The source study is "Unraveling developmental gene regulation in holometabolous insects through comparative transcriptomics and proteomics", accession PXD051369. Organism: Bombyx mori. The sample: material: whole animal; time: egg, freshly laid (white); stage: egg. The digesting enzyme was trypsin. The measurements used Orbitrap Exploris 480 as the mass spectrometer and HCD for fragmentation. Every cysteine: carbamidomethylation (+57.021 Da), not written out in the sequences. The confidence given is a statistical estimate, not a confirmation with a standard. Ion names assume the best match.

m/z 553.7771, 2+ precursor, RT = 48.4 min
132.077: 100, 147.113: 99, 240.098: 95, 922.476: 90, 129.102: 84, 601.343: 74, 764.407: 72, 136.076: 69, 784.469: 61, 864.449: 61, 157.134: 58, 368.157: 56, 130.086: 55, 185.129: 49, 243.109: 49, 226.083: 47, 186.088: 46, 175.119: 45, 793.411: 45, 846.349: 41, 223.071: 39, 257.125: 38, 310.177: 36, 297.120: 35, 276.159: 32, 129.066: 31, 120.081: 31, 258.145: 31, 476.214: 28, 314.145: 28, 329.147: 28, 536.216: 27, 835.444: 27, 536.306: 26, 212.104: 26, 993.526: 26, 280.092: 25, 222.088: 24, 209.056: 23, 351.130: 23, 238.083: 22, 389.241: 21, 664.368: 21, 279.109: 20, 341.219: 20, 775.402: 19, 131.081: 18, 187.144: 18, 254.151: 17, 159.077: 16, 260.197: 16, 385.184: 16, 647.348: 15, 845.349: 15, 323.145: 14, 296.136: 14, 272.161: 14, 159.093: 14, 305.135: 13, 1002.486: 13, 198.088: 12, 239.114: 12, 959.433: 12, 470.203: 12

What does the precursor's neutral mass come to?
Multiplying (m/z − 1.00728) by 2 gives a neutral mass of 1105.540 Da.

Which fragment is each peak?
* 147.113 = y1
* 129.102 = y1-H2O
* 864.449 = y7
* 130.086 = y1-NH3
* 243.109 = b2
* 226.083 = b2-NH3
* 793.411 = y6
* 297.120 = b3-NH3
* 276.159 = y2
* 120.081 = Imm-F
* 258.145 = y2-H2O
* 476.214 = AEQF internal
* 314.145 = b3
* 329.147 = QAE internal
* 536.306 = y4
* 389.241 = y3
* 664.368 = y5
* 775.402 = y6-H2O
* 296.136 = b3-H2O

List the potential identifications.
NQAEQFIEK, high, 99%
Apparently also in the isolation window: LASAYGQLQR, charge 2, m/z 553.80; its peaks: y1 175.119, b2 185.129, b3 272.161, y5 601.343, y6 764.407, y7 835.444, y8 922.476